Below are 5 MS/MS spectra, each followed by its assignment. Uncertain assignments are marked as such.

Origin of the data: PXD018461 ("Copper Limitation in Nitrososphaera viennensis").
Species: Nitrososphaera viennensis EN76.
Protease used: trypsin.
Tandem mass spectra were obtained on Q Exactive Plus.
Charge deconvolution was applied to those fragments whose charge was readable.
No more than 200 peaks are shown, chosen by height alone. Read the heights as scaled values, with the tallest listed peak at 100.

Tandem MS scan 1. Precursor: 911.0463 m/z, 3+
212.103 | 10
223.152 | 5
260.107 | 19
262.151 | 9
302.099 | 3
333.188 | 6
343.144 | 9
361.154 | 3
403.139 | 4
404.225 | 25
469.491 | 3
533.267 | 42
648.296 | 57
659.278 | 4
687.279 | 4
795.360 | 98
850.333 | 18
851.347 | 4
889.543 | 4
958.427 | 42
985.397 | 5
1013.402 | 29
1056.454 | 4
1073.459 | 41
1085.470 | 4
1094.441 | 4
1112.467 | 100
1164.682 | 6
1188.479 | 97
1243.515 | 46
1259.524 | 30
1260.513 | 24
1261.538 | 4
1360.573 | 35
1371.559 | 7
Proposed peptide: GTDEFHYYVMQTADDYFDEAASR
Estimated probability: 0.99
Not ruled out: none
Modified residues: none
Molecular formula: C120H163N29O43S
Explained intensity: 91%
Bond coverage: 17 of 22
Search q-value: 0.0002
Observed mass: 2730.117 Da
Order not shown by the fragments: G1-E4, F5-H6, S22-R23
Peak labels: 260.107 -> internal MQ, 262.151 -> y2, 302.099 -> internal ADD, 333.188 -> y3, 343.144 -> internal MQT-H2O, 361.154 -> internal MQT, 403.139 -> b4, 404.225 -> y4, 533.267 -> y5, 648.296 -> y6, 659.278 -> a6, 687.279 -> b6, 795.360 -> y7, 850.333 -> b7, 851.347 -> y15-NH3^2+, 958.427 -> y8, 1013.402 -> b8, 1073.459 -> y9, 1094.441 -> b9-H2O, 1112.467 -> b9, 1188.479 -> y10, 1243.515 -> b10, 1259.524 -> y11, 1360.573 -> y12, 1371.559 -> b11

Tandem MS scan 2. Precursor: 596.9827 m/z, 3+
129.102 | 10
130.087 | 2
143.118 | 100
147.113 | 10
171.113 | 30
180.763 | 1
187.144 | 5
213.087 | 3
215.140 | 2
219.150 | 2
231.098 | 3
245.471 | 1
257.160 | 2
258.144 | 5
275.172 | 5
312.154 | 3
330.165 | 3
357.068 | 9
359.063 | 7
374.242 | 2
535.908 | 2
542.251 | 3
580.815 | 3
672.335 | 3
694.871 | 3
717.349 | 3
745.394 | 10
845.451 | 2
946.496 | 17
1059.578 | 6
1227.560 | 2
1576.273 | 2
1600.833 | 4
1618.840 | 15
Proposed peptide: AVETLDTITKNNDVQK
Estimated probability: 0.99
Not ruled out: none
Modified residues: none
Molecular formula: C75H129N21O29
Explained intensity: 89%
Bond coverage: 11 of 15
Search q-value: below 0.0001
Observed mass: 1787.926 Da
Order not shown by the fragments: A1-V2, L5-D6, N11-D13
Peak labels: 129.102 -> y1-H2O, 130.087 -> y1-NH3, 143.118 -> a2, 147.113 -> y1, 171.113 -> b2, 187.144 -> internal TL-CO, 213.087 -> internal ET-H2O, 215.140 -> internal TL, 231.098 -> internal ET, 257.160 -> y2-H2O, 258.144 -> y2-NH3, 275.172 -> y2, 312.154 -> internal VET-H2O, 330.165 -> internal VET, 374.242 -> y3, 580.815 -> y10^2+, 694.871 -> y12^2+, 717.349 -> y6, 745.394 -> y13^2+, 845.451 -> y7, 946.496 -> y8, 1059.578 -> y9, 1600.833 -> y14-H2O, 1618.840 -> y14

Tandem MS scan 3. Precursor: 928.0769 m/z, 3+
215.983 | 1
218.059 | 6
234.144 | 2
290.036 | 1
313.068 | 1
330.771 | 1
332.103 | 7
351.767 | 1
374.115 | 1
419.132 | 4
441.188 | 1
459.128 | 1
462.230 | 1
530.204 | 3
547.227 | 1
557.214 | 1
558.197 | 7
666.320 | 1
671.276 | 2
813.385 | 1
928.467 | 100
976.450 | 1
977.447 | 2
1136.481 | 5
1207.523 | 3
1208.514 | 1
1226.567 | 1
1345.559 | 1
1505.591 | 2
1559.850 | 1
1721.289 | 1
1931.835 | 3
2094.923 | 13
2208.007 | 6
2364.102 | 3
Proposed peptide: C(+57.02)GNSGVIYGKELC(+57.02)HAC(+57.02)YFGFNNSK
Estimated probability: 0.99
Not ruled out: none
Modified residues: carbamidomethylation on C1, carbamidomethylation on C13 and carbamidomethylation on C16
Molecular formula: C120H176N34O37S3
Explained intensity: 37%
Bond coverage: 13 of 23
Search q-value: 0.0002
Observed mass: 2781.209 Da
Order not shown by the fragments: C1-G2, G5-V6, G9-H14, G19-F20, S23-K24
Peak labels: 218.059 -> b2, 234.144 -> y2, 332.103 -> b3, 419.132 -> b4, 459.128 -> b5-NH3, 462.230 -> y4, 557.214 -> b6-H2O, 558.197 -> b6-NH3, 666.320 -> y6, 671.276 -> b7-NH3, 813.385 -> y7, 976.450 -> y8, 1136.481 -> y9, 1207.523 -> y10, 1931.835 -> y16, 2094.923 -> y17, 2208.007 -> y18, 2364.102 -> y20

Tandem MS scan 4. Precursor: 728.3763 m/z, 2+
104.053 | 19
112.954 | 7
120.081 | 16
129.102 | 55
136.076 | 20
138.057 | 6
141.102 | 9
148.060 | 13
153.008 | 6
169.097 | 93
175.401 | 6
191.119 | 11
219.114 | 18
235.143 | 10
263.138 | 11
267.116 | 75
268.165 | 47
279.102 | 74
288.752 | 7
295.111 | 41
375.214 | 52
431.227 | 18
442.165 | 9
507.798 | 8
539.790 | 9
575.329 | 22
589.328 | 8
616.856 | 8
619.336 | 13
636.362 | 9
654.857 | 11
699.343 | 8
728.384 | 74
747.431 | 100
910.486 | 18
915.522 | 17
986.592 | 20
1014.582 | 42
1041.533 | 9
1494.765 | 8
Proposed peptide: FARPFKPAVYME
Estimated probability: 0.99
Not ruled out: none
Modified residues: none
Molecular formula: C70H102N16O16S
Explained intensity: 74%
Bond coverage: 8 of 11
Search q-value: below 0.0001
Observed mass: 1454.738 Da
Order not shown by the fragments: F1-A2, P4-F5, P7-A8
Peak labels: 104.053 -> imm(M), 120.081 -> imm(F), 136.076 -> imm(Y), 141.102 -> internal PA-CO, 148.060 -> y1, 169.097 -> internal PA, 191.119 -> a2, 219.114 -> b2, 235.143 -> internal VY-CO, 263.138 -> internal VY, 267.116 -> internal YM-CO, 268.165 -> internal PAV, 279.102 -> y2, 295.111 -> internal YM, 375.214 -> b3, 431.227 -> internal PAVY, 442.165 -> y3, 507.798 -> b9^2+, 589.328 -> b10^2+, 619.336 -> b5, 747.431 -> b6, 915.522 -> b8, 986.592 -> a9, 1014.582 -> b9

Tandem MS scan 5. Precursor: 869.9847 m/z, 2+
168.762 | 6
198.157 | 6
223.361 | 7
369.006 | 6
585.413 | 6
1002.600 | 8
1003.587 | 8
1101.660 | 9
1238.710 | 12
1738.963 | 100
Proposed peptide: VAGC(+57.02)LHVTKETGVLVR
Estimated probability: 0.60
Not ruled out: none
Observed mass: 1737.955 Da
Peak labels: 1002.600 -> y9, 1101.660 -> y10, 1238.710 -> y11, 1738.963 -> prec